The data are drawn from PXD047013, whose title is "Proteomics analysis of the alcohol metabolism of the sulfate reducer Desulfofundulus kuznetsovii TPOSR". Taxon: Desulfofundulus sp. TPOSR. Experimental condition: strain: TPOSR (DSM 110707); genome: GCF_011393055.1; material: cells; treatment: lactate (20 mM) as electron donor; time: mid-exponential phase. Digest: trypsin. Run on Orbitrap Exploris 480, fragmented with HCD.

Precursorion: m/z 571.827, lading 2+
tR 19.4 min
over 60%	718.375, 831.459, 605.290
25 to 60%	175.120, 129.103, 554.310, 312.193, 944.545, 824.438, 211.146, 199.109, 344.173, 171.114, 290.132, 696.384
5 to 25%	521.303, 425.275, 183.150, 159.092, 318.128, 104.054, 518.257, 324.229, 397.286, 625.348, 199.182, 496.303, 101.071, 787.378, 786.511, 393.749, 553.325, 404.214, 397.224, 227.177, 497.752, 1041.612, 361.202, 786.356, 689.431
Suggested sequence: TPLIISGQADK, probability 0.99
Modifications: none
Monoisotopic mass: 1141.6343 Da
Explained intensity: 59%
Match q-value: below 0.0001
Neutral mass: 1141.639 Da
Fragment annotation: 101.071 = imm Q | 129.103 = y1-H2O | 171.114 = a2 | 183.150 = internal-PL-CO | 199.109 = b2 | 199.182 = internal-LI-CO | 211.146 = internal-PL | 227.177 = internal-LI | 312.193 = b3 | 324.229 = internal-PLI | 425.275 = b4 | 518.257 = y5 | 521.303 = y10 2+ | 605.290 = y6 | 718.375 = y7 | 831.459 = y8 | 944.545 = y9
Probably co-isolated: MWQAEAHIR, 2+, precursor 571.28. Ions: 175.120 = y1 | 318.128 = b2 | 496.303 = y4 | 625.348 = y5 | 696.384 = y6 | 824.438 = y7